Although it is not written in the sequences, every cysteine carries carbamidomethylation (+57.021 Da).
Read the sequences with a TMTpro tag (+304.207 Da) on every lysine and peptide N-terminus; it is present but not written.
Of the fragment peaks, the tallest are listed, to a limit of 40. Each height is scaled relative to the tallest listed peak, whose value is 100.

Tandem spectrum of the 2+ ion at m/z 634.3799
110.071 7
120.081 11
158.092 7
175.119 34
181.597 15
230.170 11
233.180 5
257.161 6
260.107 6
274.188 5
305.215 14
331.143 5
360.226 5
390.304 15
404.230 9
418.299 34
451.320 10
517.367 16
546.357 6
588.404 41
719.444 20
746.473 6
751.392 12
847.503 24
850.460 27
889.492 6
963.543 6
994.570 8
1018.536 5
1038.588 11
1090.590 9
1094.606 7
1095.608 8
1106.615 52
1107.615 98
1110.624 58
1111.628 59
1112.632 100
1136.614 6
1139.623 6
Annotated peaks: 175.119 is y1 +R, 274.188 is y2 +V, 751.392 is y6, 850.460 is y7 +V, 418.299 is b1 +I, 517.367 is b2 +V, 588.404 is b3 +A, 719.444 is b4 +M, 847.503 is b5 +Q, 994.570 is b6 +F, 158.092 is y1-NH3, 257.161 is y2-NH3, 404.230 is y3-NH3, 390.304 is a1, 331.143 is int(AMQ), 120.081 is immonium F, 305.215 is intact tag
Rank 1: IVAMQFVR
Confidence: 99%
Modified residues: only the fixed ones; Elemental formula: C52[13C]7H99N13[15N]2O13S; Precursor mass error: +0.7 ppm

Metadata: The sample under study is from Mus musculus. Conditions of this sample: material: liver; mixed channels: liver from 8 mouse strains (129S1/SvImJ, A/J, C57BL/6J, CAST/EiJ, NOD/ShiLtJ, NZO/HlLtJ, PWK/PhJ, WSB/EiJ). For digestion, trypsin was used. Instrument: Orbitrap Eclipse (fragmentation by HCD).